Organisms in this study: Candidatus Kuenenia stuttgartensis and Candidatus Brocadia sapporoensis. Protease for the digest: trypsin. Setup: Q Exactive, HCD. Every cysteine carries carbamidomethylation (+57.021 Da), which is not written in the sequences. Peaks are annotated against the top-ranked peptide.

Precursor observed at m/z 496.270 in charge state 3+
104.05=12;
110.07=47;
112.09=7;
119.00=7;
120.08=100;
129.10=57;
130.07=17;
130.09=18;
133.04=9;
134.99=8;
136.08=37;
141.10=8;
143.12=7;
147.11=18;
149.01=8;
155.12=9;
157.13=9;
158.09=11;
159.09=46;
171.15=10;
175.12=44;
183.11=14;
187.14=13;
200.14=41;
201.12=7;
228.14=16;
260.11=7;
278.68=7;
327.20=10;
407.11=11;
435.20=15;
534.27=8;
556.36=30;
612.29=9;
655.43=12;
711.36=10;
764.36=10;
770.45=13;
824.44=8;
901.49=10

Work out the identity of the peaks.
175.12 (y1 +R), 556.36 (y5), 278.68 (y5²⁺), 655.43 (y6 +V), 770.45 (y7 +D), 901.49 (y8 +M), 228.14 (b2 +NL), 327.20 (b3 +V), 158.09 (y1-NH3), 200.14 (a2), 407.11 (internal CMD), 104.05 (imm M), 112.09 (imm R-NH3), 133.04 (imm C(cam))

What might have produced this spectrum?
1. NLVVCMDVPGVKR (99%)